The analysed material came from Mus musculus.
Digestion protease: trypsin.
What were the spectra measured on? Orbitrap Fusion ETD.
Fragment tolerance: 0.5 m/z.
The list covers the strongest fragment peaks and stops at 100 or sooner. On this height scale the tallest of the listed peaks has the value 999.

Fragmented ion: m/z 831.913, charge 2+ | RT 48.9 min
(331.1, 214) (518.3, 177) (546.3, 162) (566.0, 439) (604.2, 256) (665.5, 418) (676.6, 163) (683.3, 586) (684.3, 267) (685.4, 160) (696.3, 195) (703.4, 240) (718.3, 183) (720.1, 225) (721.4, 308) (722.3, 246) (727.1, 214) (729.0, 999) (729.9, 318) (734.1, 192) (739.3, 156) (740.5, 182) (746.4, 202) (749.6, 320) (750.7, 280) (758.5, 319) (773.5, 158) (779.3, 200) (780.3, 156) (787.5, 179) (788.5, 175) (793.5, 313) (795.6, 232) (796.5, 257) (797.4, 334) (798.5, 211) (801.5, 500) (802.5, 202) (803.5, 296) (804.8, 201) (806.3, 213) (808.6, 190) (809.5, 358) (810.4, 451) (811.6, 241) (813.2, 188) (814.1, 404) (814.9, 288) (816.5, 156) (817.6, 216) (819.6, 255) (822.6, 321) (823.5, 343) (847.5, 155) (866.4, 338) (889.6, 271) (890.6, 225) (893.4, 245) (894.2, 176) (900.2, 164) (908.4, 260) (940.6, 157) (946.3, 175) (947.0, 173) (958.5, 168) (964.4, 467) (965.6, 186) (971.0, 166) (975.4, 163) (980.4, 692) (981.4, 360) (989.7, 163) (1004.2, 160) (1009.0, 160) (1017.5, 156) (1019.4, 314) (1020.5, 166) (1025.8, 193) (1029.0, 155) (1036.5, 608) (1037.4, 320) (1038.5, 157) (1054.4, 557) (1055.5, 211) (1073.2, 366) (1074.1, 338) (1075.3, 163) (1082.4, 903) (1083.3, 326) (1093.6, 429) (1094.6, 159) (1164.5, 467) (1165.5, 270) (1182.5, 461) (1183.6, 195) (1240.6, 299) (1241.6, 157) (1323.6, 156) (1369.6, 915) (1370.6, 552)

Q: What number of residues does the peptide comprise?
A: Its length is 13 residues.

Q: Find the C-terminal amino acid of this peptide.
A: Residue: phenylalanine (F).

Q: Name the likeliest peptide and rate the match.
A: YGLFKEQNPYEKF
Probability correct: 99%

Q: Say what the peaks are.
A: 665.5 [y10++], 683.3 [y5], 684.3 [y5 M+1], 779.3 [y6-H2O], 797.4 [y6], 798.5 [y6 M+1], 822.6 [precursor-H2O++], 866.4 [b7], 908.4 [y7-NH3], 980.4 [b8], 981.4 [b8 M+1], 1054.4 [y8], 1055.5 [y8 M+1], 1182.5 [y9], 1183.6 [y9 M+1], 1240.6 [b10], 1241.6 [b10 M+1], 1369.6 [b11], 1370.6 [b11 M+1]

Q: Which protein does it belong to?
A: Pituitary tumor-transforming gene 1 protein-interacting protein (Pttg1ip, Q8R143), residues 162 to 174.

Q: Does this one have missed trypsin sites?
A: The count is 2, after K5 and K12.

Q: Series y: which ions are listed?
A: y5, y6, y8, y9 and y10.

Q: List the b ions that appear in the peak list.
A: b7, b8, b10 and b11.